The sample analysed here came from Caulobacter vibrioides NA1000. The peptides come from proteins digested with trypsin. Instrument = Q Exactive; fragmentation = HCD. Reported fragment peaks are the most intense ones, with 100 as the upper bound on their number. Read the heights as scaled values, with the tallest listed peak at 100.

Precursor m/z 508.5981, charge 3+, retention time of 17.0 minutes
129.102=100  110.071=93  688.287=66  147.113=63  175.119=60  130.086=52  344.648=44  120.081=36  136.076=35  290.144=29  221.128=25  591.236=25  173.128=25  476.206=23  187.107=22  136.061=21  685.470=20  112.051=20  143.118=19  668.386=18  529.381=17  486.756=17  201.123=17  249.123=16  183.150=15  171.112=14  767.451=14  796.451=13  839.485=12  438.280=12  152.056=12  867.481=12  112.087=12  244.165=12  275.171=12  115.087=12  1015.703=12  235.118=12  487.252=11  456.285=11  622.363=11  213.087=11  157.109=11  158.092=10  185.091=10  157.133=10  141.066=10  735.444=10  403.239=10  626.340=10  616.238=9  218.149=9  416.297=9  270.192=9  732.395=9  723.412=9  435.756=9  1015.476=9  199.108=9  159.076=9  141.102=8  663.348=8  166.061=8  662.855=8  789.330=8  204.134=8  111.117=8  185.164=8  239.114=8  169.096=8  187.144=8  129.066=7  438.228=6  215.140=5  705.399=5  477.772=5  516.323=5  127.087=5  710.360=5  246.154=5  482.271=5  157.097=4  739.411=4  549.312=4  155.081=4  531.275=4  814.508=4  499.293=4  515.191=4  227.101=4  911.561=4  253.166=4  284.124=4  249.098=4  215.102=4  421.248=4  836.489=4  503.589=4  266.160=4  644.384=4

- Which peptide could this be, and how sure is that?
    KHGLSVLTPDADDR, 0.99

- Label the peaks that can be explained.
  {"110.071": "Imm-H", "688.287": "y(6)+", "175.119": "y(1)+", "344.648": "y(6)++", "290.144": "y(2)+", "591.236": "y(5)+", "476.206": "y(4)+", "112.087": "Imm-R-NH3", "622.363": "b(6)+", "157.109": "y(1)-H2O+", "158.092": "y(1)-NH3+", "735.444": "b(7)+", "789.330": "y(7)+", "284.124": "int. PDA", "836.489": "b(8)+", "266.160": "b(2)+"}

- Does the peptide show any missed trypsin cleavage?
  Missed cleavages: 1; C-terminal to K1.

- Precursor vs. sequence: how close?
  The theoretical value, m/z 508.5986, yields a relative error of -1.0 ppm.